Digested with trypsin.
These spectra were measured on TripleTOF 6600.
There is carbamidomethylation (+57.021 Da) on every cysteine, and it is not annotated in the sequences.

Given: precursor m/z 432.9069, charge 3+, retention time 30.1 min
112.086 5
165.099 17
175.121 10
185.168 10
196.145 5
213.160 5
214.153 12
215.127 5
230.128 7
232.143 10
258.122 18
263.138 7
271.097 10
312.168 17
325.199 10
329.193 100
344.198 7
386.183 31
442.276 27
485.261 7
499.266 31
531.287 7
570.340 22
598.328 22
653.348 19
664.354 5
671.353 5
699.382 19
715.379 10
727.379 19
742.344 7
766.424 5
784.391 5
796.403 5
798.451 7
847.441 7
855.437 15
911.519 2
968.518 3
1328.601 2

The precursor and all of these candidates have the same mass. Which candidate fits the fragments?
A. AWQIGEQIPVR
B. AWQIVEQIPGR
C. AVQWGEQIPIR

Selected: B, AWQIVEQIPGR. Matched b and y fragment ions: 6 for A, 16 for B and 1 for C.

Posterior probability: 99%
Fragment ions: 112.086 -> imm R-NH3, 165.099 -> y3++, 175.121 -> y1+, 213.160 -> IV internal, 230.128 -> a2+, 232.143 -> y2+, 258.122 -> b2+, 312.168 -> y3-NH3+, 329.193 -> y3+, 386.183 -> b3+, 442.276 -> y4+, 499.266 -> b4+, 570.340 -> y5+, 598.328 -> b5+, 699.382 -> y6+, 727.379 -> b6+, 798.451 -> y7+, 855.437 -> b7+, 911.519 -> y8+, 968.518 -> b8+